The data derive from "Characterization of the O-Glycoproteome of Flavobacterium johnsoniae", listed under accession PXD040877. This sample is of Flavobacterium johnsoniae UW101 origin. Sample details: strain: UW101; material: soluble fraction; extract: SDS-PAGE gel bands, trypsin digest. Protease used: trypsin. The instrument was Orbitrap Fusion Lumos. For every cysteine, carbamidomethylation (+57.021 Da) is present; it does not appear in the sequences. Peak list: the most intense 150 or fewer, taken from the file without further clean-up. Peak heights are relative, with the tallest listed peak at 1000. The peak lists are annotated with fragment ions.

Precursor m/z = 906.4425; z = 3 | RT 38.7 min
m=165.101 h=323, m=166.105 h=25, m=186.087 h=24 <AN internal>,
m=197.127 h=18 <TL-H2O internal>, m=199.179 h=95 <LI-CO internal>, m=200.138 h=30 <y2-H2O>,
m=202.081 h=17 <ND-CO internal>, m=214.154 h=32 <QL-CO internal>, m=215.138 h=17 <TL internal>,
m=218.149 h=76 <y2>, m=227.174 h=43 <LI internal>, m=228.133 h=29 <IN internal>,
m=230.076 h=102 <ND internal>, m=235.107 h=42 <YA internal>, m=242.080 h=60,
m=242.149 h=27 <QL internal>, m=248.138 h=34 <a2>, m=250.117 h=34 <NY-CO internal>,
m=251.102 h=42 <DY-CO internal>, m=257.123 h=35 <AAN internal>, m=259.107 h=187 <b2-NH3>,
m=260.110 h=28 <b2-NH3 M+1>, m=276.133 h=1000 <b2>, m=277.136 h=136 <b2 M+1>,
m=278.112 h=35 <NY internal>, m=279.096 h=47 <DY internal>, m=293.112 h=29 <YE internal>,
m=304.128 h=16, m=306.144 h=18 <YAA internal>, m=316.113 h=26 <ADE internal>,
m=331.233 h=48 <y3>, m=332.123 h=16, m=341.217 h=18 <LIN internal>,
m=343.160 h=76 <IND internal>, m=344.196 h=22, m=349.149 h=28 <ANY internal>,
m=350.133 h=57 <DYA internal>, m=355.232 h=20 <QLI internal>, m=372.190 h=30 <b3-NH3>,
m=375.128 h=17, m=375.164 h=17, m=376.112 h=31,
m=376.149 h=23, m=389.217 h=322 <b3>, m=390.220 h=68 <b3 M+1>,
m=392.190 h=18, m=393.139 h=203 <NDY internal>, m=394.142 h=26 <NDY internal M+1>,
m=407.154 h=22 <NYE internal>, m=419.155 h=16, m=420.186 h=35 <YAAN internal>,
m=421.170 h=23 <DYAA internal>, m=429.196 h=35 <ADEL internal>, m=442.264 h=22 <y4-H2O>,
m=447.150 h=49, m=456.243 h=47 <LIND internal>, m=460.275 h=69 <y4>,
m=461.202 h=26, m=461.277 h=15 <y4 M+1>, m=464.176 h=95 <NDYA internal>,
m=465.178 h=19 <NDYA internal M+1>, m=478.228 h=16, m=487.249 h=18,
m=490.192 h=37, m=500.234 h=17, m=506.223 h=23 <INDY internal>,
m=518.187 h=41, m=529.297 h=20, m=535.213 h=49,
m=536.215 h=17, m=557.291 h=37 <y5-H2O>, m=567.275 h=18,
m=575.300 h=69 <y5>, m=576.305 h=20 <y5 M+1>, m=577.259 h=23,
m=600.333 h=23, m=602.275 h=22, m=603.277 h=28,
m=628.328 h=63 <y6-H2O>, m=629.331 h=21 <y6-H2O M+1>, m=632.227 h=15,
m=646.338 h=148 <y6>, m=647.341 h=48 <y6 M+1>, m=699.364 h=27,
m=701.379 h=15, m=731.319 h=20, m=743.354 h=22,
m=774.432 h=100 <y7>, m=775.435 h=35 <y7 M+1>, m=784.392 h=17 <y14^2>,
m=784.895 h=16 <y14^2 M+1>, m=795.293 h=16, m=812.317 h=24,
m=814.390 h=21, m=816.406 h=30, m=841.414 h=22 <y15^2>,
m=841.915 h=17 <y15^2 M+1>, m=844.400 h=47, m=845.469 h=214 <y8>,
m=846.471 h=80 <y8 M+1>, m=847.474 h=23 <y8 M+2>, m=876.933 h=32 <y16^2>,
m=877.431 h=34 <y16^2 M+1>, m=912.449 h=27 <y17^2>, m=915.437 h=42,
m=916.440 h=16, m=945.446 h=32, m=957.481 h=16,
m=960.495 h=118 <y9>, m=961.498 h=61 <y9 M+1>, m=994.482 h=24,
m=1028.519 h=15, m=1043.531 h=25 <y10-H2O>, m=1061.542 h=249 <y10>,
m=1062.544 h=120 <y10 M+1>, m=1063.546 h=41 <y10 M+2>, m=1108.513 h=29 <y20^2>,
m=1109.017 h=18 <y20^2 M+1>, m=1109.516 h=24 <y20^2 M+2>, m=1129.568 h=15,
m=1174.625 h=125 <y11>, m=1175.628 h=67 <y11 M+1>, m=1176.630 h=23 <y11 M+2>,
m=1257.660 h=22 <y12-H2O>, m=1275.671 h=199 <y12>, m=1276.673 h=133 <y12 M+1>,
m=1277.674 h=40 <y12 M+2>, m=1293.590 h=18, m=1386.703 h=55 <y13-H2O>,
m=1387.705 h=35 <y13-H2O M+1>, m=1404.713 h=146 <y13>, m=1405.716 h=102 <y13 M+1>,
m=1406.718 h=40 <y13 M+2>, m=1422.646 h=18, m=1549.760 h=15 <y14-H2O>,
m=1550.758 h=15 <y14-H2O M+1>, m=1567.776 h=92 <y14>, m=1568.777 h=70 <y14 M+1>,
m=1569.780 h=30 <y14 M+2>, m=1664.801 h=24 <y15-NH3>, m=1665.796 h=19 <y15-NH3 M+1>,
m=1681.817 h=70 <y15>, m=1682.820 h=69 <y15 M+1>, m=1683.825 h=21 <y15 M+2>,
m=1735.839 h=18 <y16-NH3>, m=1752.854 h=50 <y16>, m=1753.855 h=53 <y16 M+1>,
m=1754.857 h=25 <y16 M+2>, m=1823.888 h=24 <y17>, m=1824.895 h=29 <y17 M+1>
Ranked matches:
- FQLINDYAANYETLTDAKADELAK (secure)
Formula: C121H185N29O42
Calculated mass: 2716.3232 Da
Error: -6.4 ppm
Source protein: OmpH family outer membrane protein (Fjoh_4758, A5FAK8)
Residues whose order the peaks leave open: F1-Q2, N5-Y7, A23-K24